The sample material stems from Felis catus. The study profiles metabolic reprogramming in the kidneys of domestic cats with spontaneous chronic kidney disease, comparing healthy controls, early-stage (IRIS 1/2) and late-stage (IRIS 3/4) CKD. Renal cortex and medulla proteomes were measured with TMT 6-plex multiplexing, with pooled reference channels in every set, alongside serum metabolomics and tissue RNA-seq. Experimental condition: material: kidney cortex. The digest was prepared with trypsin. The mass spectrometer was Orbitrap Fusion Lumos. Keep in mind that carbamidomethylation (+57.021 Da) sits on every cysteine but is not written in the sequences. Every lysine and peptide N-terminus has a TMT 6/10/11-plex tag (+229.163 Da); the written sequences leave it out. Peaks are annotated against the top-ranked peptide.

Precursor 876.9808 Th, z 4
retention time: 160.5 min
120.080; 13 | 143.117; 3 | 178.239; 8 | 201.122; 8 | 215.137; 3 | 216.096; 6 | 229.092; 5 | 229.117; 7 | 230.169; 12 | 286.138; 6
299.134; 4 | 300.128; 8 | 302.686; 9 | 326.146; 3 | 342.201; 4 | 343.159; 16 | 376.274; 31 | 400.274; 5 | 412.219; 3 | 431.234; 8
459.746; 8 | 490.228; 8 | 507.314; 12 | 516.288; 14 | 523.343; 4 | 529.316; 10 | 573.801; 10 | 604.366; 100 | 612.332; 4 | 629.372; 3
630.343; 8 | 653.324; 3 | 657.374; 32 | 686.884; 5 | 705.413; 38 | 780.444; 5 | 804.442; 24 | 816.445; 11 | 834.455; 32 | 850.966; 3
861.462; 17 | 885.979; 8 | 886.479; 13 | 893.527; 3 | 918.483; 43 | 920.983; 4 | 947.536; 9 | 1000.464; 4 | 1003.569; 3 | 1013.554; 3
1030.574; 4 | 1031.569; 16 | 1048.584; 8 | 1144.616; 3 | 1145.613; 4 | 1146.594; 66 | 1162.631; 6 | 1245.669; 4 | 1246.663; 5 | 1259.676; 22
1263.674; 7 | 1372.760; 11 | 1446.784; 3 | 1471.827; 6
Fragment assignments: {"376.274": "y1+", "507.314": "y2+", "604.366": "y3+", "302.686": "y3++", "705.413": "y4+", "834.455": "y5+", "947.536": "y6+", "1048.584": "y7+", "1162.631": "y8+", "1263.674": "y9+", "400.274": "b2+", "529.316": "b3+", "657.374": "b4+", "804.442": "b5+", "861.462": "b6+", "918.483": "b7+", "1031.569": "b8+", "1146.594": "b9+", "1259.676": "b10+", "1372.760": "b11+", "1471.827": "b12+", "816.445": "y5-H2O+", "1030.574": "y7-H2O+", "516.288": "y7-NH3++", "1144.616": "y8-H2O+", "1245.669": "y9-H2O+", "1013.554": "b8-H2O+", "1003.569": "a8+", "201.122": "int(IS)", "215.137": "int(LT)", "216.096": "int(TN)", "229.092": "int(NN)", "229.117": "int(VE)", "286.138": "int(GID)", "300.128": "int(NNA)", "342.201": "int(IDI)", "343.159": "int(GGID)", "120.080": "F immonium", "230.169": "tag ion", "1145.613": "y8-H2O+ M+1", "1246.663": "y9-H2O+ M+1"}
Top candidate: AVEQFGGIDILVNNASAISLTNTLETPMK
Conf.: almost certain
Other contenders: none
Elemental formula: C149[13C]8H260N36[15N]2O49S | Theoretical neutral mass: 3503.8951 Da | Mass error: -0.3 ppm | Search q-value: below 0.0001 | Source protein: Hydroxysteroid dehydrogenase-like protein 2 (HSDL2, A0ABI7WWQ2) | Position in protein: 90-118 | Taxon: Felis catus | Residues whose order the peaks leave open: A1-V2, N13-L20